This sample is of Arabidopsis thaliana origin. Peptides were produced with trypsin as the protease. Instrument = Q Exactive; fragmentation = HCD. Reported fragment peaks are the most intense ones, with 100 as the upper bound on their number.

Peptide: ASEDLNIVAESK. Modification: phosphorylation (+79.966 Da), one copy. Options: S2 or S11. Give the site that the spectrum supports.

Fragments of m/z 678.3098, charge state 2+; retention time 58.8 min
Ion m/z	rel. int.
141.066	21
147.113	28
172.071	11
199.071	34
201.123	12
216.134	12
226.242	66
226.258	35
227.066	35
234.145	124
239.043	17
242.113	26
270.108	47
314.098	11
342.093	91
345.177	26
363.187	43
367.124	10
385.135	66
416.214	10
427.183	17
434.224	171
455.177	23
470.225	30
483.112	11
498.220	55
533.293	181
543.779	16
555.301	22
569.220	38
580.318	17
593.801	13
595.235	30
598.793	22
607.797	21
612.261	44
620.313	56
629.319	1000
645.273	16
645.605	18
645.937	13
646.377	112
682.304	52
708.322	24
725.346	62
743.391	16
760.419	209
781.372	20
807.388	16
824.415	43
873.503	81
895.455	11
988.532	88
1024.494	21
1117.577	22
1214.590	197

Site = S2; peptide = AS[Phospho]EDLNIVAESK. Agreement with y4 at 434.224, y5 at 533.293 and y7 at 760.419 is found for S2 but not for S11.

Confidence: 99%
Peak annotations: 141.07 = b2-H3PO4; 147.11 = y1; 216.13 = y2-H2O; 234.15 = y2; 239.04 = b2; 270.11 = b3-H3PO4; 345.18 = y3-H2O; 363.19 = y3; 385.14 = b4-H3PO4; 416.21 = y4-H2O; 434.22 = y4; 483.11 = b4; 498.22 = b5-H3PO4; 533.29 = y5; 593.80 = y11-H3PO4++; 612.26 = b6-H3PO4; 629.32 = prec-H3PO4++; 646.38 = y6; 725.35 = b7-H3PO4; 743.39 = y7-NH3; 760.42 = y7; 824.42 = b8-H3PO4; 873.50 = y8; 895.46 = b9-H3PO4; 988.53 = y9; 1024.49 = b10-H3PO4; 1117.58 = y10